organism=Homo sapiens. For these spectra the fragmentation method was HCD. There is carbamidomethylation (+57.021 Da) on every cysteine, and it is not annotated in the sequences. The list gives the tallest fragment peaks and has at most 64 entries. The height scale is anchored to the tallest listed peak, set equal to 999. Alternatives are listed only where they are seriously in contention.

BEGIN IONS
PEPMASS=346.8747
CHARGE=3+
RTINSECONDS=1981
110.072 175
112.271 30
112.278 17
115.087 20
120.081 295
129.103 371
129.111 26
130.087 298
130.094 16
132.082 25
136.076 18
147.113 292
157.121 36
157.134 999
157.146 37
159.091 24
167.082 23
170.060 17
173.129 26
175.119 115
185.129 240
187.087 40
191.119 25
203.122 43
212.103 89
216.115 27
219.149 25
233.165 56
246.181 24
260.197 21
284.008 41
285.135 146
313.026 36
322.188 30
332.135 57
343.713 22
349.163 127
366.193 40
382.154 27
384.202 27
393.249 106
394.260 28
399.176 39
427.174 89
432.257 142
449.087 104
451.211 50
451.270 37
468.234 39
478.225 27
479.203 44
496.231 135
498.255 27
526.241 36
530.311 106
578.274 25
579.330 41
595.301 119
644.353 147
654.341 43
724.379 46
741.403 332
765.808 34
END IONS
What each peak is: 110.072: H immonium, 120.081: F immonium, 129.103: y1-H2O, 130.087: y1-NH3, 147.113: y1, 157.134: a2, 185.129: b2, 212.103: internal-PN, 246.181: y2, 285.135: internal-HF, 349.163: internal-PNH, 384.202: internal-HFV, 393.249: y3, 399.176: internal-NHF, 496.231: internal-PNHF, 530.311: y4, 595.301: internal-PNHFV, 644.353: y5, 724.379: y6-NH3, 741.403: y6
Putative peptide: LAIPNHFVK
Estimated confidence: almost certain
Modifications: none; Chemical formula: C50H79N13O11; Calculated monoisotopic mass: 1037.6022 Da; Mass error: +0.1 ppm; Protein match: DNA polymerase epsilon subunit 2 (POLE2, P56282); Residues: 435-443; Precursor neutral mass: 1037.602 Da; Order taken from the database: L1-A2